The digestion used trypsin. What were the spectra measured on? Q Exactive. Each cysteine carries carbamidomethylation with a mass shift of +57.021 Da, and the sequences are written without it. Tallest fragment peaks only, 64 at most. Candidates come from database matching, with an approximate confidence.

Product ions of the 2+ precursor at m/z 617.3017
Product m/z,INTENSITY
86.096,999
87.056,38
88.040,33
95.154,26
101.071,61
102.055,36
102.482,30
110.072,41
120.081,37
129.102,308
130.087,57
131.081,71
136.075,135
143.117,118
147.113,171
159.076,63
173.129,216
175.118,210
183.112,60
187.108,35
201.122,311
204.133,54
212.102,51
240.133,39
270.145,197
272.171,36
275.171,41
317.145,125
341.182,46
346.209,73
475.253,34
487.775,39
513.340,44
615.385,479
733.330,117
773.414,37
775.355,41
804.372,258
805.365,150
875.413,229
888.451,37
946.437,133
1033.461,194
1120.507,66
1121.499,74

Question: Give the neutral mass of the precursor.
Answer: 1232.589 Da, where the mass equals 2 times (m/z − 1.00728).

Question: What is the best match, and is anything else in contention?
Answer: ISSAAAEEEAAGK, firm, 99%

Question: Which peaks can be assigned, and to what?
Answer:
imm(L/I): 86.096
imm(E): 102.055
y1-18: 129.102
y1-17: 130.087
internal-SA-28: 131.081
y1: 147.113
internal-SA: 159.076
a2: 173.129
b2-18: 183.112
y2-17: 187.108
b2: 201.122
y2: 204.133
b3-18: 270.145
y3: 275.171
internal-SSAA: 317.145
b4-18: 341.182
y4: 346.209
y5: 475.253
y7: 733.330
y8: 804.372
y9: 875.413
y10: 946.437
y11: 1033.461
y12: 1120.507

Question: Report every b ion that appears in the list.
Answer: b2.

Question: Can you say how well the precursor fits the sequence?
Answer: Referenced to the computed m/z of 617.3015, the error is +0.3 ppm.